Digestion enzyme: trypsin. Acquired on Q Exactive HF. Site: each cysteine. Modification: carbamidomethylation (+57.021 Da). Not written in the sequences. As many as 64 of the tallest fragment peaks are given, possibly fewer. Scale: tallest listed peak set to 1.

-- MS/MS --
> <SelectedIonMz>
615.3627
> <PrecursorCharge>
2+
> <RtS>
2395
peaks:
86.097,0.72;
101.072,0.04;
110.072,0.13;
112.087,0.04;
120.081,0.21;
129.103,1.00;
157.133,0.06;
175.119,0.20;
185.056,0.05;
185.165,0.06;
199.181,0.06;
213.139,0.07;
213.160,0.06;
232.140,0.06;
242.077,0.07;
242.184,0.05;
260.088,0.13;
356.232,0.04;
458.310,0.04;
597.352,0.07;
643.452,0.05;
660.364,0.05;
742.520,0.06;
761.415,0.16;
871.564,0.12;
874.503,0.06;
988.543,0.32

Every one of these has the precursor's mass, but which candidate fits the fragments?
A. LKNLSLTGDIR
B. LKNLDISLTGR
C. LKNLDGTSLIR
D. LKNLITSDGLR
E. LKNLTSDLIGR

Chosen: E (LKNLTSDLIGR). Match counts for b and y ions: 6 for A, 7 for B, 6 for C, 6 for D and 9 for E.

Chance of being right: 99%
Fragment annotation: 86.097 -> Imm-L/I | 988.543 -> y9 | 175.119 -> y1 | 761.415 -> y7 | 874.503 -> y8 | 232.140 -> y2 | 242.184 -> b2 | 660.364 -> y6 | 458.310 -> y4 | 356.232 -> b3 | 112.087 -> Imm-R-NH3